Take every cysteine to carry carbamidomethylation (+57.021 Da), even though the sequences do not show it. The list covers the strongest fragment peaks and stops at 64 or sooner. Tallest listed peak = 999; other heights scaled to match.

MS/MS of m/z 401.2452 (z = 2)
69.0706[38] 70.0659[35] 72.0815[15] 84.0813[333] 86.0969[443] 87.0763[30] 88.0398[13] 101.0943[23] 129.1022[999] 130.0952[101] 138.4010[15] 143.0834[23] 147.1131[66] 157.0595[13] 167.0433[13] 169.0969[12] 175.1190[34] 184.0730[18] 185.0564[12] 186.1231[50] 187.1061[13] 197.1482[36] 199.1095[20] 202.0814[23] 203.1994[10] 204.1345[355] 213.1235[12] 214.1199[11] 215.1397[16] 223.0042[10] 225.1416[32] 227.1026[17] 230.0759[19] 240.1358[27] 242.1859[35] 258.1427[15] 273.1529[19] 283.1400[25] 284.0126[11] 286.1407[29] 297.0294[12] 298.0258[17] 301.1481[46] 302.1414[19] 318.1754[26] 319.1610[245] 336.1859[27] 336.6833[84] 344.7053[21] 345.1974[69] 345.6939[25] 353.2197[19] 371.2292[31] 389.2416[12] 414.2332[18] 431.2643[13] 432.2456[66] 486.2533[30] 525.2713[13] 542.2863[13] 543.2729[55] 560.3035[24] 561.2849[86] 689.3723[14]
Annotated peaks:
y1 147.1131
y2 204.1345
y3 318.1754
y4 431.2643
y5 560.3035
y6 2+ 344.7053
b2 242.1859
b3 371.2292
y1-H2O 129.1022
y2-H2O 186.1231
y2-NH3 187.1061
y3-NH3 301.1481
y4-NH3 414.2332
y5-H2O 542.2863
y5-NH3 543.2729
y6-NH3 2+ 336.1859
b3-H2O 353.2197
Imm-K-NH3 84.0813
Imm-L/I 86.0969
Sequence: IKELNGK
Chance of being right: 0.98
Modifications: none
Precursor mass error: +0.3 ppm
Intensity explained: 65%
Bonds covered: 6 of 6
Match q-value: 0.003
Organism: Streptococcus pneumoniae
Order not shown by the fragments: none

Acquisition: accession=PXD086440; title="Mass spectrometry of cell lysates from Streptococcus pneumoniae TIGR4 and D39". The study covers Streptococcus pneumoniae TIGR4 and Streptococcus pneumoniae D39. The proteins were cleaved with trypsin. Tandem mass spectra were obtained on Q Exactive HF.